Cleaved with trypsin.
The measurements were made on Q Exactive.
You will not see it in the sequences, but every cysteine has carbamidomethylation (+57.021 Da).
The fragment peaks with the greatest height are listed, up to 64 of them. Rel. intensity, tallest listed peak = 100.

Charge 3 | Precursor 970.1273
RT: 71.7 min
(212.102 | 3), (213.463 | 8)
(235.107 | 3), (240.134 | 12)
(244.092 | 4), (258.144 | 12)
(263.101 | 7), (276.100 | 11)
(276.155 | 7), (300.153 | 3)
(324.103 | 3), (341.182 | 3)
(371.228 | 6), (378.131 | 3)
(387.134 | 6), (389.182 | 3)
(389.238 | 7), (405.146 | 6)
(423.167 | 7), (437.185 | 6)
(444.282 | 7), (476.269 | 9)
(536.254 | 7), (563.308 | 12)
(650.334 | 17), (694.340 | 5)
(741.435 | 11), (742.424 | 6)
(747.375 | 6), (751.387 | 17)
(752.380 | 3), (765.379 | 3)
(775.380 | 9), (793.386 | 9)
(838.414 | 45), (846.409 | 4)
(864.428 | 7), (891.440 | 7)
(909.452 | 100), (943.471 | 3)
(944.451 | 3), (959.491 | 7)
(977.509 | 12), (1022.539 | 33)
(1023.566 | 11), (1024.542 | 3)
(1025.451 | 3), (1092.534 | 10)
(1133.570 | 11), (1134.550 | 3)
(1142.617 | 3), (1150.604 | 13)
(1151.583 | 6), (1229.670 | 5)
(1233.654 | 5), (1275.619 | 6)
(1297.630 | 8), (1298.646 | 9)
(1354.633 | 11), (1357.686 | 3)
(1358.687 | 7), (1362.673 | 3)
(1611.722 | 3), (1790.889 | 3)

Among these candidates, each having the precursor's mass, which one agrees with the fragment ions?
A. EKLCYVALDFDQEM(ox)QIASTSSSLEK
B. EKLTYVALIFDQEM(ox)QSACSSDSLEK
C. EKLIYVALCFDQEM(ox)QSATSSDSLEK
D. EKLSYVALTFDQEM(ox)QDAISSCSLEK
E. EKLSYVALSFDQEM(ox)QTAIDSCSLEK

Best fit: A

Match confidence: very high
Annotation: 909.452: y9+; 838.414: y8+; 1022.539: y10+; 751.387: y7+; 650.334: y6+; 1150.604: y11+; 240.134: b2-H2O+; 563.308: y5+; 258.144: b2+; 977.509: b8+; 1133.570: y11-NH3+; 276.100: M(ox)Q internal; 1354.633: b11+; 1092.534: b9+; 793.386: b6+; 476.269: y4+; 775.380: b6-H2O+; 1297.630: y12+; 423.167: CYV internal; 263.101: DF internal; 864.428: b7+; 389.238: y3+; 959.491: b8-H2O+; 536.254: LCYV internal; 891.440: y9-H2O+; 276.155: y2+; 387.134: QEM(ox)-H2O internal; 437.185: LCY internal; 371.228: b3+; 405.146: QEM(ox) internal; 846.409: b7-H2O+; 244.092: DQ internal; 300.153: ALD internal; 1362.673: y13-CH4SO+; 378.131: DFD internal; 324.103: CY internal; 389.182: M(ox)QI internal; 235.107: DF-CO internal; 1611.722: b13+